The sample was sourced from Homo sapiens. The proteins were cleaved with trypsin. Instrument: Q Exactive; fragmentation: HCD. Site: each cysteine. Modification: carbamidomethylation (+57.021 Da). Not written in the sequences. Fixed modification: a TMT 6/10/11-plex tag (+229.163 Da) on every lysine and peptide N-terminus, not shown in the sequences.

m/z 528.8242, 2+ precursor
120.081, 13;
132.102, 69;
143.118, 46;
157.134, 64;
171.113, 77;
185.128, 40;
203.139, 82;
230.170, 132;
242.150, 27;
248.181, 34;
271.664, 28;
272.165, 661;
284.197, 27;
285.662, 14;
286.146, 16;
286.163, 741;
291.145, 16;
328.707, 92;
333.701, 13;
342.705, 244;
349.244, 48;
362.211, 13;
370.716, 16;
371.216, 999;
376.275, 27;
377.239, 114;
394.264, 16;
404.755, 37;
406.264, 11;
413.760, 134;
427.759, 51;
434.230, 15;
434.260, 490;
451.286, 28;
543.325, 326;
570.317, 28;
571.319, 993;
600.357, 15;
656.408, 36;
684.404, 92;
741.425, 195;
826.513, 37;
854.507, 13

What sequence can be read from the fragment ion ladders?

Charge 2+ and m/z 528.8242 put the neutral mass of the precursor at 1055.634 Da.

b series, read from the N-terminus, beginning at a proton (1.007):
b1 377.239: +376.232 = F with the terminal +229.16
b2 434.260: +57.021 = G
b3 571.319: +137.059 = H
b4 684.404: +113.085 = L/I
b5 741.425: +57.021 = G
b6 854.507: +113.082 = L/I
From the last b ion to the whole peptide (MH+ - H2O): 184.12 = perhaps A + L/I (order unknown)

Result: FGHLGL[gap 184.12], incomplete where a mass is shown. L stands for leucine or isoleucine, which have the same mass.

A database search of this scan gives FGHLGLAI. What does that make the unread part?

AI accounts for the 184.12 gap (calc. 184.121).
The peptide's calculated mass is 1055.633 Da.

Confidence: firm, 99%
Peak annotations: b5^2+ 371.216, b3 571.319, b2 434.260, a3 543.325, b4^2+ 342.705, b5 741.425, whole tag 230.170, b1 377.239, b4 684.404, y2 203.139, int. LG 171.113, y1 132.102, b6^2+ 427.759, a1 349.244, int. LG-CO 143.118, y2-H2O 185.128, a6 826.513, a4 656.408, int. GLA 242.150, int. LGL 284.197, b5-H2O^2+ 362.211, imm(F) 120.081, b6 854.507, b4-H2O^2+ 333.701, a2 406.264